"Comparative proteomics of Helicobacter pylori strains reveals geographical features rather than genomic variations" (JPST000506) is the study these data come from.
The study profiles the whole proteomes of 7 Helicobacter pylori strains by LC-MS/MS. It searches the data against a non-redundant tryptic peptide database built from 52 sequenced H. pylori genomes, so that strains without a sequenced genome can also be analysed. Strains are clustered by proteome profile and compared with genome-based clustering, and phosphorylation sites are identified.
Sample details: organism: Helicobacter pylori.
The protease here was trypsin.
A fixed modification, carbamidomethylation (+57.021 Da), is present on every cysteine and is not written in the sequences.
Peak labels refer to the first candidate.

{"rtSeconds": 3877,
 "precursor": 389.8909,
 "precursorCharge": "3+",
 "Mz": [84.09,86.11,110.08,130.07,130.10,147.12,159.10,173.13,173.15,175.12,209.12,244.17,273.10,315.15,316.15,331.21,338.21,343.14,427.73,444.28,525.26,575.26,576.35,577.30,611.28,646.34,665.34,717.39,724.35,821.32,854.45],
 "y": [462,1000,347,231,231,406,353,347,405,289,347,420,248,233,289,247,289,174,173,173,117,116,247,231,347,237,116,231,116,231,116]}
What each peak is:
244.17	y2 +PK
444.28	y4 +IS
646.34	y6 +SD
717.39	y7 +A
854.45	y8 +H
427.73	y8++
724.35	b7
173.13	a2
316.15	SDI internal
Ranking: {"LSIHASDISPK": "50%", "ISIHASDISPK": "50%"}
Leucine and isoleucine cannot be told apart here.